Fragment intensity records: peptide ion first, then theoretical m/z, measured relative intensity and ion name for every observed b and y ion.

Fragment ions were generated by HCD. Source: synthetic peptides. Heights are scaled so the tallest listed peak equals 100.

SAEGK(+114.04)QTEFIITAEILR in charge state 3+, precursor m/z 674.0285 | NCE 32
702.41 : 100% = y6+
815.50 : 77% = y7+
601.37 : 38% = y5+
1092.50 : 26% = b9+
530.33 : 19% = y4+
928.58 : 18% = y8+
945.43 : 13% = b8+
1205.58 : 12% = b10+
159.08 : 10% = b2+
175.12 : 9% = y1+
401.29 : 9% = y3+
715.34 : 6% = b6+
546.75 : 5% = b9++
587.28 : 5% = b5+
288.12 : 4% = b3+
288.20 : 4% = y2+
473.22 : 4% = b8++
1204.69 : 2% = y10+
351.71 : 1% = y6++
408.25 : 1% = y7++
603.29 : 1% = b10++
710.36 : 1% = b12++
1305.74 : 1% = y11+
1318.66 : 1% = b11+
1433.80 : 1% = y12+

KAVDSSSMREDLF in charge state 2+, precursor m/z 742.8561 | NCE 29
603.77 : 100% = b11++
1071.48 : 82% = y9+
1186.50 : 74% = y10+
660.32 : 70% = b12++
1285.57 : 65% = y11+
1356.61 : 52% = y12+
414.23 : 39% = b4+
984.45 : 36% = y8+
200.14 : 29% = b2+
299.21 : 26% = b3+
897.41 : 23% = y7+
166.09 : 11% = y1+
546.26 : 9% = b10++
810.38 : 8% = y6+
501.27 : 7% = b5+
1206.54 : 7% = b11+
806.37 : 6% = b8+
679.34 : 5% = y5+

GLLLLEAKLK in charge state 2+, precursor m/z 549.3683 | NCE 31
701.46 : 100% = y6+
814.54 : 76% = y7+
284.20 : 75% = b3+
588.37 : 44% = y5+
927.62 : 31% = y8+
464.32 : 26% = y8++
171.11 : 25% = b2+
459.33 : 18% = y4+
397.28 : 16% = b4+
407.77 : 10% = y7++
147.11 : 7% = y1+
388.29 : 7% = y3+
260.20 : 6% = y2+
951.62 : 4% = b9+
351.23 : 3% = y6++
510.36 : 3% = b5+
520.86 : 3% = y9++
710.44 : 1% = b7+

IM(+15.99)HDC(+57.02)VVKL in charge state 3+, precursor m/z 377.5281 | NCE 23
509.25 : 100% = y8++
132.10 : 24% = y1+
260.20 : 22% = y2+
359.27 : 21% = y3+
673.24 : 10% = b5+
458.33 : 9% = y4+
772.31 : 9% = b6+
337.13 : 8% = b5++
435.73 : 8% = y7++
871.38 : 7% = b7+
500.24 : 6% = b8++
257.11 : 5% = b4++
513.21 : 5% = b4+
618.36 : 5% = y5+
733.39 : 5% = y6+
398.19 : 4% = b3+
199.60 : 2% = b3++
261.13 : 2% = b2+
309.69 : 2% = y5++
367.20 : 2% = y6++
386.66 : 2% = b6++
229.67 : 1% = y4++

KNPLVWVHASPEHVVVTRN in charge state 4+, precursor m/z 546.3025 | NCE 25
647.35 : 100% = y17+++
499.27 : 70% = b13+++
588.35 : 70% = y5+
532.29 : 50% = b14+++
685.37 : 50% = y18+++
133.06 : 30% = y1+
489.28 : 30% = y4+
673.35 : 30% = y12++
449.24 : 20% = y12+++
604.82 : 20% = y11++
679.86 : 20% = b12++
687.41 : 20% = y6+
748.39 : 20% = b13++
243.15 : 10% = b2+
487.78 : 10% = b8++
523.30 : 10% = b9++
525.79 : 10% = y9++
565.31 : 10% = b15+++
569.30 : 10% = y10++

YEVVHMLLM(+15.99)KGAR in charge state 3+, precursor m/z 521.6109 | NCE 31
536.79 : 100% = y9++
635.86 : 97% = y11++
293.11 : 88% = b2+
586.33 : 50% = y10++
700.38 : 49% = y12++
175.12 : 35% = y1+
691.39 : 29% = y6+
303.18 : 22% = y3+
935.52 : 21% = y8+
392.18 : 18% = b3+
804.48 : 17% = y7+
431.27 : 16% = y4+
578.31 : 16% = y5+
468.26 : 15% = y8++
628.31 : 11% = b5+
289.66 : 6% = y5++
1072.58 : 6% = y9+
346.20 : 5% = y6++
759.35 : 5% = b6+
985.52 : 4% = b8+
380.18 : 3% = b6++
402.74 : 3% = y7++
216.14 : 2% = y4++
246.16 : 2% = y2+
314.66 : 2% = b5++

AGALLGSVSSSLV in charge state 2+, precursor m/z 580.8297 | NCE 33
118.09 : 100% = y1+
313.19 : 73% = b4+
200.10 : 60% = b3+
231.17 : 47% = y2+
426.27 : 46% = b5+
669.39 : 23% = b8+
570.32 : 17% = b7+
756.43 : 15% = b9+
483.29 : 13% = b6+
129.07 : 10% = b2+
492.27 : 9% = y5+
930.49 : 9% = b11+
848.47 : 7% = y9+

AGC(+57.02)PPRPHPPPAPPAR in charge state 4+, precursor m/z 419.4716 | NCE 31
343.21 : 100% = y3+
440.26 : 94% = y4+
470.26 : 90% = y9++
608.35 : 85% = y6+
353.21 : 75% = y7++
693.89 : 68% = y13++
175.12 : 58% = y1+
437.21 : 55% = b8++
220.63 : 49% = y4++
873.41 : 44% = b8+
401.73 : 42% = y8++
705.40 : 41% = y7+
618.31 : 39% = b12++
485.74 : 34% = b9++
246.16 : 33% = y2+
129.07 : 24% = b2+
534.26 : 22% = b10++
304.68 : 19% = y6++
511.30 : 17% = y5+
645.36 : 17% = y12++
289.10 : 15% = b3+
535.28 : 15% = y15+++
582.79 : 12% = b11++
462.93 : 11% = y13+++
324.16 : 9% = b9+++
516.27 : 9% = y14+++
639.30 : 6% = b6+
356.51 : 5% = b10+++
596.84 : 5% = y11++
313.84 : 3% = y9+++

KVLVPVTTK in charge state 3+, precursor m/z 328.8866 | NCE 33
147.11 : 100% = y1+
349.21 : 100% = y3+
440.32 : 90% = b4+
248.16 : 69% = y2+
341.25 : 58% = b3+
448.28 : 42% = y4+
545.33 : 34% = y5+
273.17 : 21% = y5++
175.11 : 19% = y3++
228.17 : 12% = b2+
537.38 : 5% = b5+